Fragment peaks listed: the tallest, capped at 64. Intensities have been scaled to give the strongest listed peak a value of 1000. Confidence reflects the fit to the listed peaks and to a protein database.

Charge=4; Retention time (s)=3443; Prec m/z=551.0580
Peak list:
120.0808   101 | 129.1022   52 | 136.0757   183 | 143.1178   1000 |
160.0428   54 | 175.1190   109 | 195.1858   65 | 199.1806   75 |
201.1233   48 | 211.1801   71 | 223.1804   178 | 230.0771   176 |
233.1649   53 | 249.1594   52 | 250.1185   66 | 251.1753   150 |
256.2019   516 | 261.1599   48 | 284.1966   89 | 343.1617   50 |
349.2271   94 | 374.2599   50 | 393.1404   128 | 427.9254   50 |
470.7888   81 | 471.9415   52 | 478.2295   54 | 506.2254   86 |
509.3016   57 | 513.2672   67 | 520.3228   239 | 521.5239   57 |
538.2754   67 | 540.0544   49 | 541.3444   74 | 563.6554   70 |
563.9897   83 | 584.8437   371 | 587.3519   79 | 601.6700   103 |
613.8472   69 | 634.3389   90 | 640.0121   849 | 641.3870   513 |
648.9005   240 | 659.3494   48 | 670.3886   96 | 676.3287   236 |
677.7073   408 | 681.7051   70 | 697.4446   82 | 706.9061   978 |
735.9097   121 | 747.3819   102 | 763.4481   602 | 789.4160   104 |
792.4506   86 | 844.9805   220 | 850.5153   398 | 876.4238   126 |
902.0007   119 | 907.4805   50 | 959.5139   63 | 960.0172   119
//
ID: (+57.02)-ILDNYLMLEVKDRPVIGR
Estimated confidence: 45%
Runners-up: none found
Peak identities:
136.0757 immonium Y
143.1178 a1
175.1190 y1
230.0771 internal DN
256.2019 a2
284.1966 b2
343.1617 internal LDN
349.2271 y6^2
393.1404 internal DNY
427.9254 y11^3
470.7888 y8^2
506.2254 internal LDNY
509.3016 y13^3
513.2672 b4
520.3228 y9^2
541.3444 y5
563.6554 y14^3
563.9897 y14^3 M+1
584.8437 y10^2
601.6700 y15^3
640.0121 y16^3
641.3870 y11^2
676.3287 b5
677.7073 y17^3
697.4446 y6
706.9061 y12^2
763.4481 y13^2
789.4160 b6
844.9805 y14^2
902.0007 y15^2
959.5139 y16^2
960.0172 y16^2 M+1

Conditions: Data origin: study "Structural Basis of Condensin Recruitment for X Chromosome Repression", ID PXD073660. The sample originates from Caenorhabditis elegans. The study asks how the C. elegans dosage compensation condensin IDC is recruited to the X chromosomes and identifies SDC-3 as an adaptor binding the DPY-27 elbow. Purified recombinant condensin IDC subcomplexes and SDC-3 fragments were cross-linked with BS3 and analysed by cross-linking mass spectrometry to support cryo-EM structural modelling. Conditions of this sample: treatment: BS3 cross-linking; dose: 0.5 mM BS3; extract: in-gel trypsin digest of cross-linked bands. Protease used: trypsin. Analysis was carried out on Orbitrap Ascend.